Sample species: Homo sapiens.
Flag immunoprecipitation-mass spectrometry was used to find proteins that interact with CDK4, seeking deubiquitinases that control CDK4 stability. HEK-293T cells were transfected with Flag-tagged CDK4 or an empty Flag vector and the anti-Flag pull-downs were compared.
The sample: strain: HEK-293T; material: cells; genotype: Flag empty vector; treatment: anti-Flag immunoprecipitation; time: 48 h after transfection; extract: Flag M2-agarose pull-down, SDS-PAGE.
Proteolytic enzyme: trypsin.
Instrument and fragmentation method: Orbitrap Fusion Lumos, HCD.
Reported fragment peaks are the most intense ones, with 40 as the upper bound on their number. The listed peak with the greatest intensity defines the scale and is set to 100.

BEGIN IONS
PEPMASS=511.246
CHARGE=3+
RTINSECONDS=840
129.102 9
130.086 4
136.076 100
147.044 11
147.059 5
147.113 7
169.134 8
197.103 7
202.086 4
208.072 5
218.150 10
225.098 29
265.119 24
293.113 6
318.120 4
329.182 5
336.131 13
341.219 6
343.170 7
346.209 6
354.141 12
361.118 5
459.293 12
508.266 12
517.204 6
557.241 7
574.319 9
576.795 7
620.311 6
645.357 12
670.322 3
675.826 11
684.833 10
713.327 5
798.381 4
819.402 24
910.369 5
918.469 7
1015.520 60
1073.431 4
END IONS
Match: YESHPVC[Propionamide]ADLQAK
Est. probability: 90%
Modifications: propionamide on C7 | Elemental formula: C66H102N18O22S | Monoisotopic mass: 1530.7137 Da | Cleavages seen: 12 of 12 | Protein: MICOS complex subunit MIC19 (CHCHD3, Q9NX63) | Protein positions: 177-189 | Organism: Homo sapiens
What each peak is: 136.076 -> immonium Y, 1015.520 -> y9, 225.098 -> int. SH, 819.402 -> y7, 265.119 -> a2, 336.131 -> int. ESH-H2O, 354.141 -> int. ESH, 459.293 -> y4, 508.266 -> y9++, 645.357 -> y6, 675.826 -> y12-H2O++, 684.833 -> y12++, 218.150 -> y2, 574.319 -> y5, 129.102 -> y1-H2O, 918.469 -> y8, 147.113 -> y1, 576.795 -> y10++, 557.241 -> int. PVC[Propionamide]AD, 197.103 -> int. SH-CO, 620.311 -> y11++, 293.113 -> b2, 346.209 -> y3, 517.204 -> b4, 361.118 -> int. C[Propionamide]AD, 329.182 -> y3-NH3, 713.327 -> b6, 1073.431 -> b9, 130.086 -> y1-NH3, 670.322 -> int. PVC[Propionamide]ADL